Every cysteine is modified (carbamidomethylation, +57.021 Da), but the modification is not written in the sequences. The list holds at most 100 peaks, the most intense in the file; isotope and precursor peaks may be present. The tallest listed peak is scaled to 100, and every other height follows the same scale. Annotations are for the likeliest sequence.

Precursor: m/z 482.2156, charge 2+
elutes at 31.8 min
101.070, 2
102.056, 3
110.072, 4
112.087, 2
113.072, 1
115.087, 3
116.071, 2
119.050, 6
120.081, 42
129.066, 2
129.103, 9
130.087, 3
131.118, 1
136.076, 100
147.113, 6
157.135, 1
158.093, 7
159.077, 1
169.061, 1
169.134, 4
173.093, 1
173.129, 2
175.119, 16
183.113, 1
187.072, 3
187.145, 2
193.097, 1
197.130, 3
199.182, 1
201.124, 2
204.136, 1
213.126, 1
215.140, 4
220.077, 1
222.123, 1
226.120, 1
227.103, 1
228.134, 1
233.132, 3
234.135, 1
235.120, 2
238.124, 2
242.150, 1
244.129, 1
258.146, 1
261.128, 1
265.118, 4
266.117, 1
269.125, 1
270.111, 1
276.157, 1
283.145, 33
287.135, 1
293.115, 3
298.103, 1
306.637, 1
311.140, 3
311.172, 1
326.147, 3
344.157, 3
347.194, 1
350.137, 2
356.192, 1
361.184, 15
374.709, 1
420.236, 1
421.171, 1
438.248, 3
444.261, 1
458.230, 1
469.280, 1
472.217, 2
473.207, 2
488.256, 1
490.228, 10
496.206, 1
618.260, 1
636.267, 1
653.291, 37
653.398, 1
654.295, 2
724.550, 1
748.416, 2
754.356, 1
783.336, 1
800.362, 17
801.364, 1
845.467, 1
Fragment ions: 175.12 y1 +R, 361.18 y3 +GE, 490.23 y4 +E, 653.29 y5 +Y, 800.36 y6 +F, 311.14 b2 +YF, 158.09 y1-NH3, 287.14 y2-NH3, 344.16 y3-NH3, 472.22 y4-H2O, 636.27 y5-NH3, 783.34 y6-NH3, 283.15 a2, 473.21 p-H2O^2, 159.08 internal-EG-CO, 169.06 internal-EG-H2O, 187.07 internal-EG, 265.12 internal-YE-CO, 293.12 internal-YE, 350.14 internal-YEG, 102.06 imm. E, 112.09 imm. R-NH3, 120.08 imm. F, 136.08 imm. Y, 654.30 y5 iso1, 801.36 y6 iso1
Proposed sequence: YFYEGER [high, 99%]
Chemical formula: C45H58N10O14
Calculated monoisotopic mass: 962.4134 Da
Error: +3.4 ppm
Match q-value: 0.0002
Precursor neutral mass: 962.417 Da
Order not fixed by the main ion series: G5-E6

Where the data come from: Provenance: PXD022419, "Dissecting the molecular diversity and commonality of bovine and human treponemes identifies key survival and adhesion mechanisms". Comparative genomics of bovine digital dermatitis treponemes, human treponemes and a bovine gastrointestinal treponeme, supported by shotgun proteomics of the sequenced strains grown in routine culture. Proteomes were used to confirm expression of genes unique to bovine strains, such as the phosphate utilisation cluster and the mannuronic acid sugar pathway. Sample details: material: cell pellet. Digested with trypsin. Source instrument: Q Exactive.